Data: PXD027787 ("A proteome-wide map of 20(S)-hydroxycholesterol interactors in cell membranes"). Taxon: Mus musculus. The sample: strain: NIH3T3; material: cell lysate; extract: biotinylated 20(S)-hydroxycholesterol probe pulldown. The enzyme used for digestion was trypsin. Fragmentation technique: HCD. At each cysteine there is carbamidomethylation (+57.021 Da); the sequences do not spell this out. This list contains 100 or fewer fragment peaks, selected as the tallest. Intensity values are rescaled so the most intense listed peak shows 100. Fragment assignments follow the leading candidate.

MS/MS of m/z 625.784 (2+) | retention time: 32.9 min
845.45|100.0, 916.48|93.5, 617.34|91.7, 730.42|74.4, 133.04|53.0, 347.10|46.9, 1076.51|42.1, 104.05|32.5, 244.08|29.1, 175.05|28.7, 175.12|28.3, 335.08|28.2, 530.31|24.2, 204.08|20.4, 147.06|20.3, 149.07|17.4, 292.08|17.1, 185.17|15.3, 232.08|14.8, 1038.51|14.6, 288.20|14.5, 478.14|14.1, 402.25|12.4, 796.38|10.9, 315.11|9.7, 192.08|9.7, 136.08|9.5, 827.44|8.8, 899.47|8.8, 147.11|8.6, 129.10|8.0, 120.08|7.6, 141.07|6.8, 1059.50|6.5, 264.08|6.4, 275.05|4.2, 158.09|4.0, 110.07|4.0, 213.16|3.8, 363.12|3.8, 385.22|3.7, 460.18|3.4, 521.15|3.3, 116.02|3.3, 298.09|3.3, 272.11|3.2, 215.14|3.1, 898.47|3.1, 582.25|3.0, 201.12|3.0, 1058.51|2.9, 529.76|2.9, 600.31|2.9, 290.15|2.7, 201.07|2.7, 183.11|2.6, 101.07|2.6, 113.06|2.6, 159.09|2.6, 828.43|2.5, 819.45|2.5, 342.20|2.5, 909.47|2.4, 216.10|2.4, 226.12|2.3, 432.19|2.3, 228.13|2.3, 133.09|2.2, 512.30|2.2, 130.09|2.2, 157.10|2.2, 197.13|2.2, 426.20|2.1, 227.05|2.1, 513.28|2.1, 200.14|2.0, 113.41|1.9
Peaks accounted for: y1 = 175.12, y2 = 288.20, y3 = 402.25, y4 = 530.31, y5 = 617.34, y6 = 730.42, y7 = 845.45, y8 = 916.48, y9 = 1076.51, b1 = 175.05, b2 = 335.08, b4 = 521.15, y1-NH3 = 158.09, y3-NH3 = 385.22, y4-H2O = 512.30, y4-NH3 = 513.28, y5-NH3 = 600.31, y7-H2O = 827.44, y7-NH3 = 828.43, y8-H2O = 898.47, y8-NH3 = 899.47, y9-H2O = 1058.51, y9-NH3 = 1059.50, y9-H2O++ = 529.76, a1 = 147.06, int(LS-H2O) = 183.11, int(NL-CO) = 200.14, int(LS) = 201.12, int(CA-CO) = 204.08, int(SQ) = 216.10, int(NL) = 228.13, int(CA) = 232.08, int(CAD) = 347.10, int(CADL) = 460.18, imm. Q = 101.07, imm. M = 104.05, imm. C(cam) = 133.04
Shortlist:
#1 (carb)-MCADLSQNLR (prob. 90%)
Mods: carbamylation on the N-terminus
Formula: C48H83N17O18S2
Theoretical neutral mass: 1249.5543 Da
Backbone bonds with an ion: 9 of 9
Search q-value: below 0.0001
Organism: Mus musculus